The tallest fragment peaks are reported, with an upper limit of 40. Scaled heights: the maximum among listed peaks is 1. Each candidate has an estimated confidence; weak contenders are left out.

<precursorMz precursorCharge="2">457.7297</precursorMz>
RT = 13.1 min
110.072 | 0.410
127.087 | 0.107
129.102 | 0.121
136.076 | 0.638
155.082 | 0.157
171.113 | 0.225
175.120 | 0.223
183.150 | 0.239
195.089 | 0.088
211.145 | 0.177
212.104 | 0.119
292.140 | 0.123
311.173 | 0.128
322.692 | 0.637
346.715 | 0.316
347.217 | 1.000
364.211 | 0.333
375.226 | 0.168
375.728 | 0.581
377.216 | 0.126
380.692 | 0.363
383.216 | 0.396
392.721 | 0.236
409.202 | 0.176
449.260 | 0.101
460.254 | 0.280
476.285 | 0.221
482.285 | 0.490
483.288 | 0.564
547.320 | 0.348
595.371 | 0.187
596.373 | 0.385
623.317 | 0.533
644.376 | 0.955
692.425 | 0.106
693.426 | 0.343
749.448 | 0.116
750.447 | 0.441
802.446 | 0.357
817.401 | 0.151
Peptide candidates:
1. PGHYGVER - confident
PTMs: none
Precursor mass error: +4.6 ppm
Share of listed intensity explained: 25%
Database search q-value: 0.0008
Precursor neutral mass: 913.445 Da
Specificity: one end was not made by the enzyme
Labelled peaks: 175.12 [y1], 460.25 [y4], 623.32 [y5], 380.69 [y6^2], 817.40 [y7], 409.20 [y7^2], 155.08 [b2], 292.14 [b3], 127.09 [a2], 110.07 [immonium H], 136.08 [immonium Y]

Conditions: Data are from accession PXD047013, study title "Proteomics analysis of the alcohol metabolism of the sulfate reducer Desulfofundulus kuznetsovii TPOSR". Sample: Desulfofundulus sp. TPOSR. Experimental condition: strain: TPOSR (DSM 110707); genome: GCF_011393055.1; material: cells; treatment: lactate (20 mM) as electron donor; time: mid-exponential phase. The protease here was trypsin. The instrument in this experiment was Orbitrap Exploris 480; ions were fragmented by HCD.